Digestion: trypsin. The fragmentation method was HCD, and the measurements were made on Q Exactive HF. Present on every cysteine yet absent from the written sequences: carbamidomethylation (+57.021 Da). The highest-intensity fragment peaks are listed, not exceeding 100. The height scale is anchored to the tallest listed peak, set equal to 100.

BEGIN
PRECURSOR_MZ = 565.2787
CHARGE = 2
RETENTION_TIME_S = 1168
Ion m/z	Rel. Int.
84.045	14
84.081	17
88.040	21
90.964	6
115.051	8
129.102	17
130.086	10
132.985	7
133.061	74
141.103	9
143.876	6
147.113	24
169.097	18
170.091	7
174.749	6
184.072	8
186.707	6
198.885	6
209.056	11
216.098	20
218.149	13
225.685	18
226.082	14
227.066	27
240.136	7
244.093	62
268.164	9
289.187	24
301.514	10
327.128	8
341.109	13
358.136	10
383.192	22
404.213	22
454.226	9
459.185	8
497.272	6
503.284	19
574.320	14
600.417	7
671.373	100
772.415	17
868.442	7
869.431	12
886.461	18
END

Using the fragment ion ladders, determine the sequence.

The 2+ precursor at m/z 565.2787 corresponds to a neutral mass of 1128.543 Da.

In the y series, reading runs from the C-terminus and begins at water plus a proton (19.018):
y1 147.113: +128.095 = K
y2 218.149: +71.036 = A
y3 289.187: +71.038 = A
y4 404.213: +115.026 = D
y5 503.284: +99.071 = V
y6 574.320: +71.036 = A
y7 671.373: +97.053 = P
y8 772.415: +101.042 = T
y9 886.461: +114.046 = N
Beyond the last y ion, up to the whole peptide (MH+): 243.09 = a gap consistent with D + Q, or E + N, or G + W

From a start of one proton (1.007), the b ions read from the N-terminal end:
b2 244.093: +243.086 = a gap consistent with D + Q, or E + N, or G + W
b3 358.136: +114.043 = N
b4 459.185: +101.049 = T

From these steps alone: [243.086 Da]NTPAVDAAK.

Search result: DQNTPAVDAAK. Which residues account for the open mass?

Gap 243.086 -> DQ (243.086)
Its calculated mass is 1128.541 Da, and the precursor gives 1128.543.

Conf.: high, 99%
Explained peaks: y7 = 671.373 | b2 = 244.093 | b2-NH3 = 227.066 | y1 = 147.113 | y3 = 289.187 | y4 = 404.213 | internal PAVD = 383.192 | a1 = 88.040 | a2 = 216.098 | y5 = 503.284 | y9 = 886.461 | internal PA = 169.097 | y1-H2O = 129.102 | imm K-NH3 = 84.081 | y8 = 772.415 | b2-H2O = 226.082 | y6 = 574.320 | imm Q-NH3 = 84.045 | y2 = 218.149 | b3-NH3 = 341.109 | y9-NH3 = 869.431 | y1-NH3 = 130.086 | b3 = 358.136 | internal PAVDA = 454.226 | internal PA-CO = 141.103 | internal PAV = 268.164 | b4 = 459.185